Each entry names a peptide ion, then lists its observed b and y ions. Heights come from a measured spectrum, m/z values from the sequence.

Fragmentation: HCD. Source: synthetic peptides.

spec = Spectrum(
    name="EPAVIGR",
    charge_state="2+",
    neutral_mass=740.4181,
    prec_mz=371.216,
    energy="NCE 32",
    moz=[175.119, 232.140, 306.695, 345.224, 444.293, 515.330, 612.383],
    intensity=[21, 53, 6, 100, 32, 78, 2],
    assignment=["y1+", "y2+", "y6++", "y3+", "y4+", "y5+", "y6+"]
)

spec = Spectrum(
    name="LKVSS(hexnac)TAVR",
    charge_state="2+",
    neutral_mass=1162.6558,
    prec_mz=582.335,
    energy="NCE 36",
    moz=[175.119, 242.186, 274.187, 341.255, 345.224, 446.272, 525.793, 736.384, 823.416, 922.484, 1050.579],
    intensity=[30, 63, 2, 31, 6, 7, 2, 2, 48, 100, 3],
    assignment=["y1+", "b2+", "y2+", "b3+", "y3+", "y4+", "y8++", "y5+", "y6+", "y7+", "y8+"]
)

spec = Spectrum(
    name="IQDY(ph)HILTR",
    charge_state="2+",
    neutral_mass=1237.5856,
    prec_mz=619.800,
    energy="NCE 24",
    moz=[175.119, 242.150, 276.167, 357.177, 389.251, 441.715, 499.229, 502.335, 563.258, 600.207, 639.394, 737.265, 850.349, 882.423, 963.434, 997.450, 1064.481],
    intensity=[11, 37, 24, 12, 29, 10, 28, 16, 60, 8, 19, 13, 20, 20, 20, 100, 5],
    assignment=["y1+", "b2+", "y2+", "b3+", "y3+", "y6++", "y7++", "y4+", "y8++", "b4+", "y5+", "b5+", "b6+", "y6+", "b7+", "y7+", "b8+"]
)

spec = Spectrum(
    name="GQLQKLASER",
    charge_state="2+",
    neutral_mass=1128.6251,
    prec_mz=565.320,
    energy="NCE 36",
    moz=[175.119, 186.087, 299.171, 304.162, 352.208, 391.194, 416.238, 427.230, 462.231, 472.780, 536.809, 575.315, 668.409, 703.410, 831.468, 944.552],
    intensity=[25, 100, 28, 4, 6, 17, 4, 3, 49, 15, 2, 89, 5, 89, 69, 49],
    assignment=["y1+", "b2+", "b3+", "y2+", "y6++", "y3+", "y7++", "b4+", "y4+", "y8++", "y9++", "y5+", "b6+", "y6+", "y7+", "y8+"]
)

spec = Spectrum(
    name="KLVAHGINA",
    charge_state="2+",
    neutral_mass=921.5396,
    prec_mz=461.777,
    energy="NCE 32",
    moz=[204.098, 242.186, 275.179, 303.690, 317.182, 341.255, 360.232, 374.203, 412.292, 417.253, 511.262, 549.351, 582.299, 606.372, 681.368, 719.456, 794.452, 833.499],
    intensity=[100, 16, 32, 68, 6, 18, 22, 6, 20, 36, 62, 32, 36, 66, 66, 52, 50, 4],
    assignment=["y2+", "b2+", "b5++", "b6++", "y3+", "b3+", "b7++", "y4+", "b4+", "b8++", "y5+", "b5+", "y6+", "b6+", "y7+", "b7+", "y8+", "b8+"]
)

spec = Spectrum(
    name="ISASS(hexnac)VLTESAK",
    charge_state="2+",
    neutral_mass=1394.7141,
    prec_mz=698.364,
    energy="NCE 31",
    moz=[147.113, 201.123, 218.150, 272.160, 305.182, 359.193, 434.225, 535.272, 648.356, 747.425, 1037.536, 1124.568, 1195.605, 1282.637],
    intensity=[8, 57, 6, 7, 19, 10, 26, 85, 100, 35, 5, 6, 7, 2],
    assignment=["y1+", "b2+", "y2+", "b3+", "y3+", "b4+", "y4+", "y5+", "y6+", "y7+", "y8+", "y9+", "y10+", "y11+"]
)

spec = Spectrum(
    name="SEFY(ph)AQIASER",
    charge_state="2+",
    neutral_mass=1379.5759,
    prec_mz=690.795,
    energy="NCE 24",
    moz=[175.119, 217.082, 304.162, 364.150, 391.194, 462.231, 575.315, 582.758, 607.180, 647.279, 678.217, 703.373, 774.410, 806.276, 919.360, 990.397, 1017.440, 1164.509],
    intensity=[4, 25, 4, 12, 21, 42, 22, 100, 16, 3, 9, 18, 31, 11, 11, 5, 30, 21],
    assignment=["y1+", "b2+", "y2+", "b3+", "y3+", "y4+", "y5+", "y9++", "b4+", "y10++", "b5+", "y6+", "y7+", "b6+", "b7+", "b8+", "y8+", "y9+"]
)

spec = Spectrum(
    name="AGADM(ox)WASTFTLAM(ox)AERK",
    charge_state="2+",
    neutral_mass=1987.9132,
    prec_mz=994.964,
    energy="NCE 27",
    moz=[147.113, 303.214, 315.130, 432.257, 462.165, 503.294, 648.245, 650.329, 719.282, 721.366, 764.385, 806.314, 834.450, 837.903, 895.416, 907.361, 935.498, 959.445, 1054.430, 1082.566, 1183.614, 1270.646, 1341.683, 1527.762],
    intensity=[7, 20, 7, 10, 20, 17, 27, 23, 33, 37, 10, 10, 23, 60, 27, 10, 43, 10, 10, 33, 50, 100, 93, 40],
    assignment=["y1+", "y2+", "b4+", "y3+", "b5+", "y4+", "b6+", "y5+", "b7+", "y6+", "y13++", "b8+", "y7+", "y14++", "y15++", "b9+", "y8+", "y17++", "b10+", "y9+", "y10+", "y11+", "y12+", "y13+"]
)